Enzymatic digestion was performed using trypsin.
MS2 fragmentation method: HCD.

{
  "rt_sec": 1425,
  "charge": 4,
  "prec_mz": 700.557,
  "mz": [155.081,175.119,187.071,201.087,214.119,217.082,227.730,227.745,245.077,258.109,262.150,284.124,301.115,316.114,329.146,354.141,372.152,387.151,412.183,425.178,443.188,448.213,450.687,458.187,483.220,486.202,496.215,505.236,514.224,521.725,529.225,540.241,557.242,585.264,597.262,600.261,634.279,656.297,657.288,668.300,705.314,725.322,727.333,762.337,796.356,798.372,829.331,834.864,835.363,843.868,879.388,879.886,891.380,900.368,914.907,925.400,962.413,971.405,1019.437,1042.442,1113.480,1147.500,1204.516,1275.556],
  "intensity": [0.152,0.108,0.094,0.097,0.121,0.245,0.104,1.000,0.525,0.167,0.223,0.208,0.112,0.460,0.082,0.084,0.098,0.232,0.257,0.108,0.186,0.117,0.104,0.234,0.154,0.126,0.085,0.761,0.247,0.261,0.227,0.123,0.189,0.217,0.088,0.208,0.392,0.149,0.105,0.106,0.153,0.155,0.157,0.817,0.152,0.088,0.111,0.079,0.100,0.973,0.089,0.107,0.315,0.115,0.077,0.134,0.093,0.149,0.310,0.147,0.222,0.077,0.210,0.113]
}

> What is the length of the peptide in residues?
33 residues in total.

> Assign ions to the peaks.
y(1): 175.12
y(2): 262.15
y(4): 448.21
y(5): 505.24
y(6): 634.28
y(7): 705.31
y(8): 762.34
y(9): 891.38
y(10): 962.41
y(11): 1019.44
y(13): 1147.50
y(14): 1204.52
y(15): 1275.56
y(19)++: 843.87
y(20)++: 879.39
y(21)++: 914.91
b(2): 245.08
b(3): 316.11
b(4): 387.15
b(5): 458.19
b(6): 529.23
b(7): 600.26
b(8): 657.29
b(10): 829.33
b(11): 900.37
b(12): 971.41
b(13): 1042.44
b(14): 1113.48
y(19)-H2O++: 834.86
y(19)-NH3++: 835.36
a(2): 217.08
int. PG: 155.08
int. DA: 187.07
int. EA: 201.09
int. AAA: 214.12
int. EQ: 258.11
int. PGE: 284.12
int. AGGD: 301.12
int. EQA: 329.15
int. PGEQ: 412.18
int. PGEQA: 483.22
int. PGEQAG: 540.24
y(20)++ isotope: 879.89

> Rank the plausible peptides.
DEAAAAAGGDAAAAPGEQAGGAGAEGAEGGESR
Chance of being right: 99%

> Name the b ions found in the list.
b2, b3, b4, b5, b6, b7, b8, b10, b11, b12, b13 and b14.

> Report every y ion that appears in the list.
y1, y2, y4, y5, y6, y7, y8, y9, y10, y11, y13, y14, y15, y19, y20 and y21.

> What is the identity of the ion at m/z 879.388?
The peak at m/z 879.388 comes from y(20)++, that is, the last 20 residues (APGEQAGGAGAEGAEGGESR), charge 2+.

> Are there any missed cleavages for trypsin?
Zero missed sites.